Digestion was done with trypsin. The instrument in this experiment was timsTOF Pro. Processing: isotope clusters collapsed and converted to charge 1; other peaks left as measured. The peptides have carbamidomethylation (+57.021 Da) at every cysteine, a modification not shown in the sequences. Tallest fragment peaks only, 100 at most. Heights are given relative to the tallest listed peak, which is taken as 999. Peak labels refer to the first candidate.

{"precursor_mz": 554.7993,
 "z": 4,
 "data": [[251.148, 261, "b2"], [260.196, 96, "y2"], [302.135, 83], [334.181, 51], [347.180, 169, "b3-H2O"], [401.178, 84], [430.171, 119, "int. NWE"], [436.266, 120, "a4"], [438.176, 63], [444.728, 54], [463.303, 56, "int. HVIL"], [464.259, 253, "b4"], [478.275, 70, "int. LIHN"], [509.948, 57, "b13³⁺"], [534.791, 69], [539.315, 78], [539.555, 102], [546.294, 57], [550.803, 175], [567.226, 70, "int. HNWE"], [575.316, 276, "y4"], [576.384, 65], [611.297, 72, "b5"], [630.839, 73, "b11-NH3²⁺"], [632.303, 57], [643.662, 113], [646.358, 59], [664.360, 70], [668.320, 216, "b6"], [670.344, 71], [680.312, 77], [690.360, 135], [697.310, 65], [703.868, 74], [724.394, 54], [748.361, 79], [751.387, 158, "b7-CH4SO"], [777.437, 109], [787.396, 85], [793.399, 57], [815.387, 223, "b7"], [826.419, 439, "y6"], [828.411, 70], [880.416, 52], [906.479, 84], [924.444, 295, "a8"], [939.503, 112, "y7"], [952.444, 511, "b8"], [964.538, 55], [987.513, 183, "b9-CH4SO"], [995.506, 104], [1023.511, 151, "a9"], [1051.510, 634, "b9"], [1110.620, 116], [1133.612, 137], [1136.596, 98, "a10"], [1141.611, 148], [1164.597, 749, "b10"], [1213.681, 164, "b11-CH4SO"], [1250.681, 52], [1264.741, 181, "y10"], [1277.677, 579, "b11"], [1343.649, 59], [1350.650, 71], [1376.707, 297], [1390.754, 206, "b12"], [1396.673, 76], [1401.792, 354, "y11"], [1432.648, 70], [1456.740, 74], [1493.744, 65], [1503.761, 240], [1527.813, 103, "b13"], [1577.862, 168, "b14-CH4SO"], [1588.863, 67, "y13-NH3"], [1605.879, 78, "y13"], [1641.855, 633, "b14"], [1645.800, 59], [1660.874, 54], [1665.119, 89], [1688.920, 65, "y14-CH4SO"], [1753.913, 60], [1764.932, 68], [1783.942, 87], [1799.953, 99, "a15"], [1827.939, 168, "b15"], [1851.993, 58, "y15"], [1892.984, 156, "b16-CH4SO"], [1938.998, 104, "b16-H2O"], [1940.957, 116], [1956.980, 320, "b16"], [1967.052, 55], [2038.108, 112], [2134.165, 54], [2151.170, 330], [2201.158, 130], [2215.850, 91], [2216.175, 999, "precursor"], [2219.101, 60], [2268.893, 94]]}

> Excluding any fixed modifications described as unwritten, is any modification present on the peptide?
Affirmative: oxidation on M5.

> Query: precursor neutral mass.
Neutral mass: 2215.168 Da; formula: (m/z − 1.00728) × 4.

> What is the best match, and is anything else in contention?
HLNVM(ox)GFHVILIHNWELK (almost certain, 99%)

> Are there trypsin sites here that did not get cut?
No missed sites.

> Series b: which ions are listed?
b2, b4, b5, b6, b7, b8, b9, b10, b11, b12, b13, b14, b15 and b16.

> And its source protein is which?
FAST kinase domain-containing protein 2, mitochondrial (Fastkd2, Q922E6), residues 644 to 661.

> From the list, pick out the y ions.
y2, y4, y6, y7, y10, y11, y13 and y15.